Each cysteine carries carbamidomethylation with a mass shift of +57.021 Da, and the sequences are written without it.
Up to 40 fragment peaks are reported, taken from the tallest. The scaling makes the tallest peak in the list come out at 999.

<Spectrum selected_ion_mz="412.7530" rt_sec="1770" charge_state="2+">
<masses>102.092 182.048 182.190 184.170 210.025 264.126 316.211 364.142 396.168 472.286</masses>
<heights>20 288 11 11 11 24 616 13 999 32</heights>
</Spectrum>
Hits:
* KPHITTK, probability 0.60
Matched peaks: no assignments

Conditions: Enzyme: trypsin. The peptides were measured on Q Exactive.